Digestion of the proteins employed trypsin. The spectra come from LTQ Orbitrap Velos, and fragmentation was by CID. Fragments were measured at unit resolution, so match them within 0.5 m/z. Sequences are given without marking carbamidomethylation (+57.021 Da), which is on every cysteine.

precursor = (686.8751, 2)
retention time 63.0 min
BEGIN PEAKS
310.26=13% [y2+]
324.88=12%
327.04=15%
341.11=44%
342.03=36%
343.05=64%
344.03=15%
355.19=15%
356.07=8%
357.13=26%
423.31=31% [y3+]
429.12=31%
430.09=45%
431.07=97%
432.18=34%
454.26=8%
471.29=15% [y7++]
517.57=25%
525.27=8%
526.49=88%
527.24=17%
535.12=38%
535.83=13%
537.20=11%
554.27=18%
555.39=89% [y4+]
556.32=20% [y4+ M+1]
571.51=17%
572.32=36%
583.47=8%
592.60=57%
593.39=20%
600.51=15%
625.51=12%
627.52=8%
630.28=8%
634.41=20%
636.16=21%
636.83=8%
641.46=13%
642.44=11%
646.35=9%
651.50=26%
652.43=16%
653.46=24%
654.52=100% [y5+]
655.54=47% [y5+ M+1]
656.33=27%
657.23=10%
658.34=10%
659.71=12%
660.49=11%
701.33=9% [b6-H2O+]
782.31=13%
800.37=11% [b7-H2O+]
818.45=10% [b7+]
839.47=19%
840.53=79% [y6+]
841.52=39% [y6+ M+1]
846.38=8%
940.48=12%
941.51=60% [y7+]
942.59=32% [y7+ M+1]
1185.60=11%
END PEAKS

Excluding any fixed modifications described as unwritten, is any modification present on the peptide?
Yes - a SILAC label on K8 and a heavy SILAC label on R11.

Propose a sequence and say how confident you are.
TSDQTWVK[Label:2H(4)]LER[Label:13C(6)]
Confidence: 0.99
Other contenders: none found

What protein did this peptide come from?
Cytoplasmic dynein 1 heavy chain 1 (DYNC1H1, Q14204), residues 2695 to 2705.

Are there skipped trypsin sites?
No missed cleavages.

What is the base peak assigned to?
Ion: y5+. m/z: 654.52. Corresponds to the last 5 residues (VKLER), charge 1+.

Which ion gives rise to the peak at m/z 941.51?
The ion y7+ accounts for m/z 941.51: the last 7 residues (TWVKLER), charge 1+.